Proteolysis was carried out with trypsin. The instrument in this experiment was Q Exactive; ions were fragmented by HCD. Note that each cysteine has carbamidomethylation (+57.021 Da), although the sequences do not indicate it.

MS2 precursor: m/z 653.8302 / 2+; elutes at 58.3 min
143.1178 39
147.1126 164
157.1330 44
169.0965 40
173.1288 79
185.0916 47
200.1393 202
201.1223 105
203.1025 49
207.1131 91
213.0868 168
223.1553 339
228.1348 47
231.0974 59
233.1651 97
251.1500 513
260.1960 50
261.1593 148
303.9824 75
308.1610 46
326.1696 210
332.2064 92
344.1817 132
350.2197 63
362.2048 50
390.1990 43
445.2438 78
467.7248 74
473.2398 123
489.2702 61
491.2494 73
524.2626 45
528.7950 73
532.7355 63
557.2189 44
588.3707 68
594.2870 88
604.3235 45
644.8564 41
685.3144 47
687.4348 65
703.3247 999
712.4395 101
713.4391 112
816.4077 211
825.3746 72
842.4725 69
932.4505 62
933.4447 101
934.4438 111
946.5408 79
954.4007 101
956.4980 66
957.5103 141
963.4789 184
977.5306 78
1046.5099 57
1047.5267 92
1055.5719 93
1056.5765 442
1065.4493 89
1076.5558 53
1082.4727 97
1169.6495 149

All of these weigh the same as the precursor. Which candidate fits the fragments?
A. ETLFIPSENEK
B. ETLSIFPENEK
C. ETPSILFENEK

A, peptide ETLFIPSENEK.

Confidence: high, 99%
Fragment ions:
y1: 147.11
a2: 203.10
b2-H2O: 213.09
b2: 231.10
b3-H2O: 326.17
b3: 344.18
int TLF: 362.20
y3: 390.20
int FIPS: 445.24
b4-H2O: 473.24
b4: 491.25
int PSENE: 557.22
y6-H2O: 685.31
y6: 703.32
y7: 816.41
y8: 963.48
y9: 1076.56
Probably mixed in: HLVDEPQNLIK [z=2] - b2 251.15, y2 260.20, b3 350.22, b5 594.29, y6 712.44, b8 933.44, y8 956.50, y9 1055.57